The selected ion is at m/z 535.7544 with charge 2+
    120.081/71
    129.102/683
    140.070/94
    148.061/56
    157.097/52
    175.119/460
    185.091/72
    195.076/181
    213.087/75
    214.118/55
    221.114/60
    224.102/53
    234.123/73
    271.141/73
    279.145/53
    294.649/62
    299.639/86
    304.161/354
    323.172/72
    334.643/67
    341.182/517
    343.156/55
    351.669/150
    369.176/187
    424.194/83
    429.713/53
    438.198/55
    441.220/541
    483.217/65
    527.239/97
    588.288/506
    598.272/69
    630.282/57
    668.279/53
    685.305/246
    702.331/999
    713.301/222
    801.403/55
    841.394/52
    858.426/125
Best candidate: [Gln->pyro-Glu]-QTGVNFHER [99%]
Bonds covered: 7 of 8 | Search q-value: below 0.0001 | Protein match: Glutamate-cysteine ligase (gshA, Q1LRU8) | Location: 242-250 | Species: Cupriavidus metallidurans | Observed mass: 1069.494 Da | Order not fixed by the main ion series: Q1-T2
Interpreted peaks: 120.081: immonium F, 129.102: int(GV-CO), 157.097: int(GV), 175.119: y1, 185.091: a2, 195.076: b2-H2O, 213.087: b2, 214.118: int(VN), 271.141: int(GVN), 294.649: y4++, 304.161: y2, 341.182: a4, 343.156: y5-NH3++, 351.669: y5++, 369.176: b4, 424.194: y3-NH3, 429.713: y7++, 441.220: y3, 483.217: b5, 527.239: precursor-NH3++, 588.288: y4, 630.282: b6, 685.305: y5-NH3, 702.331: y5, 801.403: y6, 841.394: y7-NH3, 858.426: y7

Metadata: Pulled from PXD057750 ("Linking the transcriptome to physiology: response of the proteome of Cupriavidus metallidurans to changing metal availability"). The biological source of the sample is Cupriavidus metallidurans CH34. Conditions of this sample: medium: Tris-buffered mineral salt medium with sodium gluconate. The sample was digested using trypsin. Recorded with HCD fragmentation (instrument: Orbitrap Exploris 480).